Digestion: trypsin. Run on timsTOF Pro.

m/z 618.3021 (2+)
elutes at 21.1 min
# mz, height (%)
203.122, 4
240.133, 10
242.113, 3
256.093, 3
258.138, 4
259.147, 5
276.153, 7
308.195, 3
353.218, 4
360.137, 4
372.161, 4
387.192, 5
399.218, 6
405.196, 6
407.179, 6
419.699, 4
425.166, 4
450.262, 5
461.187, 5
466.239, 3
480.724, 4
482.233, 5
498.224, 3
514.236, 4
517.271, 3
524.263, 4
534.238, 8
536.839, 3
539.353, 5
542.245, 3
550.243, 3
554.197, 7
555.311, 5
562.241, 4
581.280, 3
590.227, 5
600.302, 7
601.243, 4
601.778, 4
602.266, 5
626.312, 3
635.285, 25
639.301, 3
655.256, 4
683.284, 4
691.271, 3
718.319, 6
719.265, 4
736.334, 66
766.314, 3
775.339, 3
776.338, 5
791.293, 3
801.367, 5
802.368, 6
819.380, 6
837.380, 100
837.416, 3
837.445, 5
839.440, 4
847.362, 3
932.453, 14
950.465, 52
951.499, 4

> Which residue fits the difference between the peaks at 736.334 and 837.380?
Delta = 101.046; match: threonine (T) (residue mass 101.048).

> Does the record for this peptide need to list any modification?
No modifications to list.

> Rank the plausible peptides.
* EGVLTTTEEEK - 0.99

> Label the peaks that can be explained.
276.153: y2
360.137: internal TEE
399.218: b4
405.196: y3
461.187: internal TTEE
534.238: y4
635.285: y5
718.319: y6-H2O
736.334: y6
837.380: y7
932.453: y8-H2O
950.465: y8